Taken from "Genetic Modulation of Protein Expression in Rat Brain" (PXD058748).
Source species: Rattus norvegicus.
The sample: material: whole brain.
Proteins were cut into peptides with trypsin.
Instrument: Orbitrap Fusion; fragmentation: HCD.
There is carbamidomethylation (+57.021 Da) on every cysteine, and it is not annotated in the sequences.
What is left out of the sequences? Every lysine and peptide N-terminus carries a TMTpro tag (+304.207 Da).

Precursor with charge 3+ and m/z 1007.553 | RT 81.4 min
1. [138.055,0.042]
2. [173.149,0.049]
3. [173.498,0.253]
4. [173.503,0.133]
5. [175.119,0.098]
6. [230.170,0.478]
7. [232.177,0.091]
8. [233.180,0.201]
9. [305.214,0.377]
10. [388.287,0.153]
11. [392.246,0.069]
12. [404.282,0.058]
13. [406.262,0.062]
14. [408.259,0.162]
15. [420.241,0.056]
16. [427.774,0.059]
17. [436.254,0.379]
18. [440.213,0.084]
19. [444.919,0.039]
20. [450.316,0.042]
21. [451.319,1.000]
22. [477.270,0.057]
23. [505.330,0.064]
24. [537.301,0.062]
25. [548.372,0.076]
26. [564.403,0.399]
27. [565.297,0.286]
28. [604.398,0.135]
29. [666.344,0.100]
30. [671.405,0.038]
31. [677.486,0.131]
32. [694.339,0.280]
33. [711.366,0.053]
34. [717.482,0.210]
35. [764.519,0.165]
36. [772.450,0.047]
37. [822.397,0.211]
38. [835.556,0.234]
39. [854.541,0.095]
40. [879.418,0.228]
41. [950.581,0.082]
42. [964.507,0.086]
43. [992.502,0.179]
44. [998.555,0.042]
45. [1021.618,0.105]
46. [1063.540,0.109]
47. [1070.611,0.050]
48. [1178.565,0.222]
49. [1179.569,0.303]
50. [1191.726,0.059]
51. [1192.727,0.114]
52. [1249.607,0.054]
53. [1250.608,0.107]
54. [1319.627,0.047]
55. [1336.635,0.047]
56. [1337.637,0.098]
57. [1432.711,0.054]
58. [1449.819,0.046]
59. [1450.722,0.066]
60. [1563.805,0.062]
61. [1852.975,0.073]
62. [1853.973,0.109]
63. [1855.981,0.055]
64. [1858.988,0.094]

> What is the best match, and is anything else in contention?
SIVIHWQPPSSATQNGQITGYK [99%]

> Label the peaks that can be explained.
305.214: whole tag, 392.246: b1, 427.774: b5++, 440.213: internal PPSSA, 451.319: y1, 505.330: b2, 604.398: b3, 671.405: y3, 717.482: b4, 772.450: y4, 854.541: b5, 1070.611: y7, 1449.819: b10, 1852.975: y15, 1853.973: y15 iso1
Likely also present: MEEQGLADASLLK, charge 2, m/z 1007.06; its peaks: 564.403: y2, 565.297: b2, 677.486: y3, 694.339: b3, 764.519: y4, 822.397: b4, 835.556: y5, 879.418: b5, 950.581: y6, 992.502: b6, 1021.618: y7, 1063.540: b7, 1178.565: b8, 1191.726: y9, 1249.607: b9, 1336.635: b10